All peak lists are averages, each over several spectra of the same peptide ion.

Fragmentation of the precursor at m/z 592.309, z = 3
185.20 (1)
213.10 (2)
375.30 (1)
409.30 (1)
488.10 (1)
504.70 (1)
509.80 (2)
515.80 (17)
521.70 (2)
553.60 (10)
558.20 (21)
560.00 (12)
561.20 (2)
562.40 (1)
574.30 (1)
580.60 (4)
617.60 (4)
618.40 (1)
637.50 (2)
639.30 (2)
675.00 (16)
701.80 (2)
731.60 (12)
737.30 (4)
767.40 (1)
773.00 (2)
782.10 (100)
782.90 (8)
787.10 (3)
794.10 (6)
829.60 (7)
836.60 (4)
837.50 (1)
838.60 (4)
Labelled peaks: 560.00: y8^2, 617.60: y9^2 +D, 675.00: y10^2 +D, 731.60: y11^2 +L, 782.10: y12^2 +T, 838.60: y13^2 +L, 213.10: b2 +VL, 515.80: y12-H2O^3, 829.60: y13-H2O^2, 639.30: b6-H2O
Best candidate: VLTLDDWQDKWVTR (0.99)
Elemental formula: C81H123N21O24
Theoretical neutral mass: 1773.9050 Da
Bonds covered: 6 of 13

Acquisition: Organism(s): Rattus norvegicus. For these spectra the fragmentation method was CID. Fragment masses are of low resolution, good to about 0.5 m/z.